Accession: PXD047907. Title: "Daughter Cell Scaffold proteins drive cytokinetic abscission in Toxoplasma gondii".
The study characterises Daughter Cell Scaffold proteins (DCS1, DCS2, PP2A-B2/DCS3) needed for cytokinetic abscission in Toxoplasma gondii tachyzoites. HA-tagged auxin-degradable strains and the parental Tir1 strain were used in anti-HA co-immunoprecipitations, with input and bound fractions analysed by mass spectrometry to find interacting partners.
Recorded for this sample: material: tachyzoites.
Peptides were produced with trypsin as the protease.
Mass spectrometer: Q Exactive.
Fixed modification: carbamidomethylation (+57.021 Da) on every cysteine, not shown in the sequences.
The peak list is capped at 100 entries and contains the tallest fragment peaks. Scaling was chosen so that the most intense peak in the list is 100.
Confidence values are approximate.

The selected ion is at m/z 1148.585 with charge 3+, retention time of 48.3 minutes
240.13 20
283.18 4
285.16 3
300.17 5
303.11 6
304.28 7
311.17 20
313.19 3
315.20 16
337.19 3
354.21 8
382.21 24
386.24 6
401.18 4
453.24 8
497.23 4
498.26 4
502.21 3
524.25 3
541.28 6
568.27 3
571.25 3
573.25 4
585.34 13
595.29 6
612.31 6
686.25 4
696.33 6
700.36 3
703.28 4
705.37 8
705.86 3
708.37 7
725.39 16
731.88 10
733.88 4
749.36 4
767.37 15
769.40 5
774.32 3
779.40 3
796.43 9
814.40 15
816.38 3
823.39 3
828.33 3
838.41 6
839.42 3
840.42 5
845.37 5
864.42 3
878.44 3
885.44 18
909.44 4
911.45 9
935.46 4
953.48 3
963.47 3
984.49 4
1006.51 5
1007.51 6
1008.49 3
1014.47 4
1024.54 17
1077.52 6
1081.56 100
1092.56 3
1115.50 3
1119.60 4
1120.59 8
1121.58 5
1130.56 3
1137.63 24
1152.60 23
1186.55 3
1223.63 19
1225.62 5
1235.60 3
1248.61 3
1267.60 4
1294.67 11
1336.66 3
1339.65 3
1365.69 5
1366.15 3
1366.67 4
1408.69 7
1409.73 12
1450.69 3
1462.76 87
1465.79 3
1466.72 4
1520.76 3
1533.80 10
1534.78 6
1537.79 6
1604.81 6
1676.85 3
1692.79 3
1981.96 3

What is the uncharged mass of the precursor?
Neutral mass = 3 × (m/z − 1.00728) = 3442.733 Da.

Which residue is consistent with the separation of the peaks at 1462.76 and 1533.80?
The difference is 71.04, which corresponds to alanine (A), residue mass 71.04.

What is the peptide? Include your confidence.
ALQGQNIADLISNAGACAAAAPAAAAPVAGGDAGAAPAK, probability 99%

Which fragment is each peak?
315.20 (y3), 386.24 (y4), 585.34 (y7), 700.36 (y8), 814.40 (y10), 885.44 (y11), 984.49 (y12), 1081.56 (y13), 541.28 (y13++), 1152.60 (y14), 1223.63 (y15), 1294.67 (y16), 1365.69 (y17), 1462.76 (y18), 731.88 (y18++), 1533.80 (y19), 1604.81 (y20), 313.19 (b3), 498.26 (b5), 612.31 (b6), 725.39 (b7), 796.43 (b8), 911.45 (b9), 1024.54 (b10), 1137.63 (b11), 1409.73 (b14), 1537.79 (b16), 1981.96 (b21), 595.29 (b6-NH3), 708.37 (b7-NH3), 779.40 (b8-NH3), 1006.51 (b10-H2O), 1007.51 (b10-NH3), 1119.60 (b11-H2O), 1120.59 (b11-NH3), 1520.76 (b16-NH3), 240.13 (AAP internal), 285.16 (AAAA internal), 303.11 (ACA internal), 311.17 (AAAP internal), 382.21 (PAAAA internal), 497.23 (PVAGGD internal)